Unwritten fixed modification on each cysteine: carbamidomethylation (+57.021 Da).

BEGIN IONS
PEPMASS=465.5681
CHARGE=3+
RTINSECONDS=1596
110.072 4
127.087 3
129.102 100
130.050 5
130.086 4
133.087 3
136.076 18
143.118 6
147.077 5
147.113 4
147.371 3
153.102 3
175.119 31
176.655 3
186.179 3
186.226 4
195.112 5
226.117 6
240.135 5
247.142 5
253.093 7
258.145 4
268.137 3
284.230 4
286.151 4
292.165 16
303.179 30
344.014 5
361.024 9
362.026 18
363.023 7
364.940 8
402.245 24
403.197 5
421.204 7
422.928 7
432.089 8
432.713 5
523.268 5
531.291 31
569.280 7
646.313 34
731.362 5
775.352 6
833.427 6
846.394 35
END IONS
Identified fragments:
m/z 846.394: y7
m/z 646.313: y5
m/z 175.119: y1
m/z 531.291: y4
m/z 303.179: y2
m/z 402.245: y3
m/z 136.076: immonium Y
m/z 292.165: int KY
m/z 569.280: y9^2
m/z 421.204: b3
m/z 775.352: y6
m/z 731.362: b6-H2O
m/z 403.197: b3-H2O
m/z 432.713: b7^2
m/z 240.135: b2-H2O
m/z 258.145: b2
m/z 286.151: y2-NH3
Match: EKYKAEDEVQR (0.99)
Modifications: none
Monoisotopic mass: 1393.6838 Da
Share of listed intensity explained: 51%
Neutral mass: 1393.682 Da
Residues the ladder does not order: E1-K2

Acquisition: Sample: Homo sapiens. Peptide fragmentation: HCD.